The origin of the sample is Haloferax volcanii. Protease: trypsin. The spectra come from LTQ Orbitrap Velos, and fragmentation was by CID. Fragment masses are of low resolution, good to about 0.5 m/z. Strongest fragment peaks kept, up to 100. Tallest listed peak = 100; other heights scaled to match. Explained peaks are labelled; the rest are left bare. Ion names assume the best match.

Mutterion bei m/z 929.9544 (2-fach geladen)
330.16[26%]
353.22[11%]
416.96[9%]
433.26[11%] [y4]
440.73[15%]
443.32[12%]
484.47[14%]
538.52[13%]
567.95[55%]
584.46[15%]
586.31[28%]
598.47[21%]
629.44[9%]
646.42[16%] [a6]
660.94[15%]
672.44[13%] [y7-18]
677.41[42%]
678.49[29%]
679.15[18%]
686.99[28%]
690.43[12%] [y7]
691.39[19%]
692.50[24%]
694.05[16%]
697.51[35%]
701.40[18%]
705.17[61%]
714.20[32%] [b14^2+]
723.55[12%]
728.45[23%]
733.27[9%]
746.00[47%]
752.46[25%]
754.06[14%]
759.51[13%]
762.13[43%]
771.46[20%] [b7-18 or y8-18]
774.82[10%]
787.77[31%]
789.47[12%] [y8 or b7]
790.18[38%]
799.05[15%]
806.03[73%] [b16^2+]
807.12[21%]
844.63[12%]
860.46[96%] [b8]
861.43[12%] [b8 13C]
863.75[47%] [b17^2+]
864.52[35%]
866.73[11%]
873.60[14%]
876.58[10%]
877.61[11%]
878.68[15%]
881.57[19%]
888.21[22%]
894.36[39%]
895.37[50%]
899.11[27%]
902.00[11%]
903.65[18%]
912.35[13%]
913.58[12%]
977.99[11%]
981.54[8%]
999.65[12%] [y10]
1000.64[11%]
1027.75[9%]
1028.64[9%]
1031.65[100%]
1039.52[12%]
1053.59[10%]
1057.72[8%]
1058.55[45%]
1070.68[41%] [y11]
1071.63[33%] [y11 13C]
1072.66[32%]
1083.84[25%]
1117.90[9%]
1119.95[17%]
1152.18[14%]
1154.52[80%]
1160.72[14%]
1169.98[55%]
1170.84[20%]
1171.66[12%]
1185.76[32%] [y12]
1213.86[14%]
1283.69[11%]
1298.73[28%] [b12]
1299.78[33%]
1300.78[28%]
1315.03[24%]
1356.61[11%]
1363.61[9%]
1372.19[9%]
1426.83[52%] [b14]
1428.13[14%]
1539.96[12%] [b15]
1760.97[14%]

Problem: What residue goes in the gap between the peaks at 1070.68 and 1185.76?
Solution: The observed gap, 115.08, agrees with the residue mass of aspartate (D), 115.03.

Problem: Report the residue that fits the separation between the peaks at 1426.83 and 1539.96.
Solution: That is a gap of 113.13, so it matches leucine or isoleucine (L/I) (residue mass 113.08).

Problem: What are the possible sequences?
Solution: STVERTDAPIVEGALADD [secure, 98%]

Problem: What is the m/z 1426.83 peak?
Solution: m/z 1426.83 is assigned as b14, that is, the first 14 residues (STVERTDAPIVEGA), charge 1+.